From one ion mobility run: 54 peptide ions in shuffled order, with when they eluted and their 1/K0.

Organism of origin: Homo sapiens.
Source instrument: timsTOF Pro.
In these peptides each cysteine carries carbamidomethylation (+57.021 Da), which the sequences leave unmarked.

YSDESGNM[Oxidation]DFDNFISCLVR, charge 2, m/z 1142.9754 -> 1/K0 1.234, RT 91.2 min
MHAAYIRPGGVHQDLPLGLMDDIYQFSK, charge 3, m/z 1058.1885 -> 1/K0 1.112, RT 81.4 min
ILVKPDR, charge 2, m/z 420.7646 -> 1/K0 0.855, RT 18.5 min
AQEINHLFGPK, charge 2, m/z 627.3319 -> 1/K0 0.958, RT 37.6 min
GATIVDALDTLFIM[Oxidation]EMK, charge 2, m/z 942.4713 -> 1/K0 1.156, RT 109.0 min
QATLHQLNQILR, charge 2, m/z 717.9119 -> 1/K0 1.024, RT 47.7 min
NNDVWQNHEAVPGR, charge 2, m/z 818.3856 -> 1/K0 1.034, RT 34.2 min
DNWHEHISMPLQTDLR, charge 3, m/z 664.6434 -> 1/K0 0.873, RT 58.6 min
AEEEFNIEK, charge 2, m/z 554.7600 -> 1/K0 0.876, RT 35.5 min
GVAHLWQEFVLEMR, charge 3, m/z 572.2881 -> 1/K0 0.836, RT 86.8 min
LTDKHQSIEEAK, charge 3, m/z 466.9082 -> 1/K0 0.811, RT 13.2 min
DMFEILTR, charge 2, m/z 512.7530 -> 1/K0 0.859, RT 74.0 min
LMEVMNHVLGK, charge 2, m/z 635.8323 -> 1/K0 0.965, RT 52.9 min
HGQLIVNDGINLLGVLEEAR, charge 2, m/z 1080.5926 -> 1/K0 1.268, RT 93.9 min
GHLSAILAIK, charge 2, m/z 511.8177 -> 1/K0 0.894, RT 45.2 min
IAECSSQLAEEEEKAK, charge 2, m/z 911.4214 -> 1/K0 1.160, RT 31.3 min
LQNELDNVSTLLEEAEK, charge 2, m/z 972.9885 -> 1/K0 1.183, RT 84.8 min
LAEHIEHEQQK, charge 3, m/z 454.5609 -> 1/K0 0.777, RT 11.8 min
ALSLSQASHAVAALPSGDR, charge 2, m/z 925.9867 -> 1/K0 1.239, RT 55.9 min
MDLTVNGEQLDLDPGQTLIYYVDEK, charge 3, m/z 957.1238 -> 1/K0 1.058, RT 100.3 min
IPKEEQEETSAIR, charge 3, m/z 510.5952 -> 1/K0 0.805, RT 26.4 min
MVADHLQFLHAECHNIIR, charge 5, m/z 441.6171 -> 1/K0 0.813, RT 53.0 min
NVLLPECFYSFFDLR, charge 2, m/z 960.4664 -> 1/K0 1.157, RT 106.5 min
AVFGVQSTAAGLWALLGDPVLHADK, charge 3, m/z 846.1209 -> 1/K0 1.106, RT 104.9 min
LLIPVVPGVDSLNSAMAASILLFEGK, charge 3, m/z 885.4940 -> 1/K0 1.093, RT 114.2 min
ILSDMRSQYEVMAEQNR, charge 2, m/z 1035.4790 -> 1/K0 1.199, RT 59.8 min
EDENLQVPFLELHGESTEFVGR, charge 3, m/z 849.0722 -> 1/K0 0.974, RT 82.3 min
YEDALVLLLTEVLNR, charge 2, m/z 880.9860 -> 1/K0 1.127, RT 112.9 min
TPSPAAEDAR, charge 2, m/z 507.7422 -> 1/K0 0.844, RT 17.3 min
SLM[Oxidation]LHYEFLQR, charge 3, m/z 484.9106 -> 1/K0 0.763, RT 57.4 min
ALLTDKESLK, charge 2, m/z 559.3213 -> 1/K0 0.901, RT 31.2 min
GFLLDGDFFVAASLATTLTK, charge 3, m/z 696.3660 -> 1/K0 0.987, RT 110.4 min
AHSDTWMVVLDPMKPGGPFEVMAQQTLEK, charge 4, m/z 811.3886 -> 1/K0 0.907, RT 95.3 min
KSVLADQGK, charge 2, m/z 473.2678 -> 1/K0 0.835, RT 1.1 min
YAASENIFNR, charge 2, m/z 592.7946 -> 1/K0 0.909, RT 41.7 min
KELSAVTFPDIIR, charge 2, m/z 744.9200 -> 1/K0 1.011, RT 65.7 min
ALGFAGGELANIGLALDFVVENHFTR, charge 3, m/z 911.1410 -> 1/K0 1.152, RT 108.8 min
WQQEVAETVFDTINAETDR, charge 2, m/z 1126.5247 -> 1/K0 1.269, RT 86.4 min
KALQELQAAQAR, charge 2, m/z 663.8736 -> 1/K0 0.968, RT 26.2 min
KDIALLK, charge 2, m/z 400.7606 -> 1/K0 0.778, RT 26.9 min
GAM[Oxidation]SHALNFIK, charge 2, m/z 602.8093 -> 1/K0 0.957, RT 34.1 min
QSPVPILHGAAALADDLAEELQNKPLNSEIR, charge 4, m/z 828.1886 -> 1/K0 1.009, RT 99.0 min
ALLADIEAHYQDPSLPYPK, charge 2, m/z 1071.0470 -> 1/K0 1.283, RT 74.7 min
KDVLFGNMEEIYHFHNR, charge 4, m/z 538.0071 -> 1/K0 0.825, RT 59.7 min
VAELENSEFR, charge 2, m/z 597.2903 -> 1/K0 0.895, RT 38.6 min
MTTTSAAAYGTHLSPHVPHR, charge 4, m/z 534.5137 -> 1/K0 0.855, RT 35.5 min
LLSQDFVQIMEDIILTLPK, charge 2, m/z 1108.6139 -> 1/K0 1.260, RT 114.9 min
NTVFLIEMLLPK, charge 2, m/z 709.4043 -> 1/K0 1.050, RT 105.4 min
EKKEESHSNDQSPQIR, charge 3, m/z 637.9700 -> 1/K0 0.820, RT 2.9 min
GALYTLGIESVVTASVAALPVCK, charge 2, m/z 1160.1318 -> 1/K0 1.304, RT 104.6 min
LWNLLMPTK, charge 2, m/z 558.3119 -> 1/K0 0.886, RT 75.3 min
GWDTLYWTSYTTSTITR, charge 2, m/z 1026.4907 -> 1/K0 1.211, RT 83.9 min
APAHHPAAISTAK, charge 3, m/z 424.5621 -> 1/K0 0.810, RT 4.6 min
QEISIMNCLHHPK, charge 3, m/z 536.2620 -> 1/K0 0.800, RT 39.6 min